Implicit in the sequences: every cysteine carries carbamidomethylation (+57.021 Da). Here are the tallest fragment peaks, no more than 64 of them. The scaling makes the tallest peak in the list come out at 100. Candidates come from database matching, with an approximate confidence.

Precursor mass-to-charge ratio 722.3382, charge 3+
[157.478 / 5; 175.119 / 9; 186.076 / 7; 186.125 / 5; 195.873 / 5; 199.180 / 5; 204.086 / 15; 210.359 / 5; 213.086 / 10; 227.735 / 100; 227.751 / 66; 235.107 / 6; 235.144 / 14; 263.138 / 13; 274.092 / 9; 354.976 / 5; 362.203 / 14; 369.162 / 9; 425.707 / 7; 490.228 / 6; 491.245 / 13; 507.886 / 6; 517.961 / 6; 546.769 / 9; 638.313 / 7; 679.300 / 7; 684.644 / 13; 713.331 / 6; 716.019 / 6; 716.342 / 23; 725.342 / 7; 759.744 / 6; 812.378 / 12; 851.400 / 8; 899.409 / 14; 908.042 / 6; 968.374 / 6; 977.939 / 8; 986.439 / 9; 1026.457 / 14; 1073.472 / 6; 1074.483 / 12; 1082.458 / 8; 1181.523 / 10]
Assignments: {"362.20": "y3", "1026.46": "y19 2+", "899.41": "y8", "684.64": "y19 3+", "491.25": "y4", "812.38": "y7", "546.77": "b10 2+", "986.44": "y9", "977.94": "y18 2+", "638.31": "y5", "425.71": "b8 2+", "725.34": "y6", "1073.47": "y10", "713.33": "y13-H2O 2+"}
Top hit: IPDSTHAQLESSSSSFESQK
Estimated probability: 0.99
Mods: none
Error: +0.3 ppm
Bond coverage: 11 of 19
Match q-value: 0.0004
Observed mass: 2163.993 Da

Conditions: Proteolysis: trypsin. Ions fragmented via HCD.